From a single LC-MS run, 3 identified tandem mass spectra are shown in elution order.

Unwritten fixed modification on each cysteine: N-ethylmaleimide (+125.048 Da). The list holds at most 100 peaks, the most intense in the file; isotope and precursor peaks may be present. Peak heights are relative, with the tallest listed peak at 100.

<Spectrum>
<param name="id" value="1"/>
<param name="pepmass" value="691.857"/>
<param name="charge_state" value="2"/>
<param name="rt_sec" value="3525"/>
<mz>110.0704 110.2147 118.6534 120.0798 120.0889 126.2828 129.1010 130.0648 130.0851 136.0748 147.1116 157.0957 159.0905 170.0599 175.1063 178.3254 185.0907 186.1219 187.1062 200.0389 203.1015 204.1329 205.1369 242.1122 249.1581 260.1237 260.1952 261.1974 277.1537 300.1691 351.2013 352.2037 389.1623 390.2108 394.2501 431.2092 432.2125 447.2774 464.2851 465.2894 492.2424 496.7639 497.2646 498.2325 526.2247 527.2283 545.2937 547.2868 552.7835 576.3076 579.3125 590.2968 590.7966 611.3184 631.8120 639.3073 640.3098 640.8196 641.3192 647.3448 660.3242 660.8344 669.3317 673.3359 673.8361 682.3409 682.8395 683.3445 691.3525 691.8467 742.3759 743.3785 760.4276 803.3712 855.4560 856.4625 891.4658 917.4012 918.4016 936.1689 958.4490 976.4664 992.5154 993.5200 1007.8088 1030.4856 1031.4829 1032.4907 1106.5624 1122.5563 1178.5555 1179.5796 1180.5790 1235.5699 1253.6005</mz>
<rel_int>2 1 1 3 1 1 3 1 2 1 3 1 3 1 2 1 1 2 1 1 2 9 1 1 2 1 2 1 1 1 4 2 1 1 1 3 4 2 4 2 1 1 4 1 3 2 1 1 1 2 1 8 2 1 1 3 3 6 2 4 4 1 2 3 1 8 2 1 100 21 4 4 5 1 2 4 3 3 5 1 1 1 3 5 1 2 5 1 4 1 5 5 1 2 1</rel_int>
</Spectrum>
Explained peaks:
390.2108  y3
576.3076  y5
647.3448  y6
760.4276  y7
891.4658  y8
992.5154  y9
496.7639  y9(2+)
1106.5624  y10
277.1537  b2
492.2424  b4
976.4664  b9-17
249.1581  a2
136.0748  immonium Y
Peptide: YLNTMLASVSQR
Chance of being right: 99%
Alternative assignments: n/a
Elemental formula: C59H99N17O19S; Theoretical neutral mass: 1381.7024 Da; Matched intensity: 9%; Precursor neutral mass: 1381.699 Da; Termini: one end was not made by the enzyme; Order not fixed by the main ion series: Y1-L2, S8-V9, S10-R12

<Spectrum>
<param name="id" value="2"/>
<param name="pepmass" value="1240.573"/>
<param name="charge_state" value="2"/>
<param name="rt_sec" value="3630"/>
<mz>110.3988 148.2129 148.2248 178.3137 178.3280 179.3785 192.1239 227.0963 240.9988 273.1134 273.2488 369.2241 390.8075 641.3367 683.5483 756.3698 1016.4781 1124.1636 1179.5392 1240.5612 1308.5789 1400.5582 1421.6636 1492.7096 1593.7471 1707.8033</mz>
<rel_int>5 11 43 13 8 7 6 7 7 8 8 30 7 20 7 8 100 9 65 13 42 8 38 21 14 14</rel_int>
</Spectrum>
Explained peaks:
369.2241  y3
641.3367  y6
756.3698  y7
1016.4781  y9
1179.5392  y10
1308.5789  y11
1421.6636  y12
1492.7096  y13
1593.7471  y14
1707.8033  y15
Peptide: FVSSSTYNTALEYPYDTGNPPR selected as M+1
Chance of being right: 90%
Alternative assignments: n/a
Elemental formula: C111H159N27O38; Theoretical neutral mass: 2478.1339 Da; Matched intensity: 67%; Precursor neutral mass: 2479.131 Da (M+1 peak); Order not fixed by the main ion series: F1-Y7, P14-Y15, T17-N19, P20-R22

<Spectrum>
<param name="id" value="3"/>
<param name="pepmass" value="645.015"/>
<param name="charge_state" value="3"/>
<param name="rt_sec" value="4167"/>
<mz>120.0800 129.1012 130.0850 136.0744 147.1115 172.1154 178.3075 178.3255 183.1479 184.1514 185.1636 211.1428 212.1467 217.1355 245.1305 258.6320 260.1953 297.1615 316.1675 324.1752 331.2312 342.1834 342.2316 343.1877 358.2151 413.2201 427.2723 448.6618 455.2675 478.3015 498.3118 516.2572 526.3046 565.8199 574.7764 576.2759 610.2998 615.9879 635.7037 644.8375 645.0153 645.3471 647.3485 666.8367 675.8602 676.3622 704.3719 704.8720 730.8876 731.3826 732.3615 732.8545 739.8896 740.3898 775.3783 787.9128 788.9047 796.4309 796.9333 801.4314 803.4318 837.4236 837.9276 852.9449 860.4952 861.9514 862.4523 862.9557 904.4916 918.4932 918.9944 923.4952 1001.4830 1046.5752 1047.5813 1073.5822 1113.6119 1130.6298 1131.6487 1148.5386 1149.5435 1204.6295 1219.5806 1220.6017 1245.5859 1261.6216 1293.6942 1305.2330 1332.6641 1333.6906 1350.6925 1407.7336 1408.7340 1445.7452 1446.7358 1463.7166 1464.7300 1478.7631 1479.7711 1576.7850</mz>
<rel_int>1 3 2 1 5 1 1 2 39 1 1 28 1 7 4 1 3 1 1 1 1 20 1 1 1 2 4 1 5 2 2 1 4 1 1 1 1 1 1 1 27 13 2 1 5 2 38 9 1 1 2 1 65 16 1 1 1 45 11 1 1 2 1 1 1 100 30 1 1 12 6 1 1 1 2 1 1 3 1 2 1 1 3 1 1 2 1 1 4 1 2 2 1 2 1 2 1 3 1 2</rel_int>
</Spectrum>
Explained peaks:
147.1115  y1
260.1953  y2
331.2312  y3
478.3015  y4
860.4952  y7
1130.6298  y10
565.8199  y10(2+)
1293.6942  y11
647.3485  y11(2+)
675.8602  y12(2+)
1407.7336  y13
704.3719  y13(2+)
1478.7631  y14
739.8896  y14(2+)
796.4309  y15(2+)
861.9514  y16(2+)
918.4932  y17(2+)
211.1428  b2
342.1834  b3
455.2675  b4
526.3046  b5
837.4236  b16(2+)
129.1012  y1-18
130.0850  y1-17
1113.6119  y10-17
1333.6906  y12-17
730.8876  y14-18(2+)
731.3826  y14-17(2+)
787.9128  y15-17(2+)
852.9449  y16-18(2+)
324.1752  b3-18
183.1479  a2
427.2723  a4
498.3118  a5
645.0153  parent(3+)
217.1355  internal-IM-28
245.1305  internal-IM
316.1675  internal-MIA
358.2151  internal-IMI
120.0800  immonium F
136.0744  immonium Y
184.1514  a2 iso1
212.1467  b2 iso1
343.1877  b3 iso1
645.3471  parent(3+) iso1
676.3622  y12(2+) iso1
704.8720  y13(2+) iso1
740.3898  y14(2+) iso1
796.9333  y15(2+) iso1
837.9276  b16(2+) iso1
862.4523  y16(2+) iso1
862.9557  y16(2+) iso2
918.9944  y17(2+) iso1
1408.7340  y13 iso1
1479.7711  y14 iso1
Peptide: PIMIAGGYGNVRPEFALK
Chance of being right: 99%
Alternative assignments: n/a
Elemental formula: C89H141N23O23S; Theoretical neutral mass: 1932.0291 Da; Matched intensity: 92%; Precursor neutral mass: 1932.023 Da; Order not fixed by the main ion series: G9-V11, R12-E14

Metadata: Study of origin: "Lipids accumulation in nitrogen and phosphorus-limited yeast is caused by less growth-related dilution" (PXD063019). The study covers Yarrowia lipolytica and Rhodotorula toruloides. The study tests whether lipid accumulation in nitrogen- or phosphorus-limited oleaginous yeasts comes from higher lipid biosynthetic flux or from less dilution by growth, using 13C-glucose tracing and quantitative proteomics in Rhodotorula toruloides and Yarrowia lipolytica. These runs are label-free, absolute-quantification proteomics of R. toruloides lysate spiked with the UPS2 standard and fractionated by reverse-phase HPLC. Sample conditions: strain: IFO0880; material: cells; method: label-free data-dependent acquisition, Orbitrap Fusion Lumos. Protease for the digest: trypsin. Ions fragmented via HCD.